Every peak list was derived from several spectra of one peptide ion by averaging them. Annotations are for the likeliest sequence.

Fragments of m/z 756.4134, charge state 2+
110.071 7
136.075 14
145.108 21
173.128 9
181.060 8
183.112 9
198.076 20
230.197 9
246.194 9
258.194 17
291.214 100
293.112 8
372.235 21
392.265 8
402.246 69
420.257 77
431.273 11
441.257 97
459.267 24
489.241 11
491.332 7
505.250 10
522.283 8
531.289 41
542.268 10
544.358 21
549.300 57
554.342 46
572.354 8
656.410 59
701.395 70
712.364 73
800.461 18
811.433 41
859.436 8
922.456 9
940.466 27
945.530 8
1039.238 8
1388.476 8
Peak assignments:
291.21: y1 +K(+144.10)
420.26: y2 +E
549.30: y3 +E
712.36: y4 +Y
811.43: y5 +V
940.47: y6 +E
258.19: b1 +(+144.10)-L
372.24: b2 +N
459.27: b3 +S
572.35: b4 +I
701.40: b5 +E
800.46: b6 +V
402.25: y2-H2O
531.29: y3-H2O
922.46: y6-H2O
441.26: b3-H2O
554.34: b4-H2O
230.20: a1
431.27: a3
544.36: a4
293.11: internal YE
136.08: immonium Y
145.11: whole tag
Leading candidate: (+144.10)-LNSIEVYEEK(+144.10)
Posterior probability: 0.99
Chemical formula: C62[13C]6H110N14[15N]2O22; Bond coverage: 9 of 9; Residues the ladder does not order: none

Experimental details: The sample was taken from Plasmodium falciparum. The data were collected using HCD fragmentation.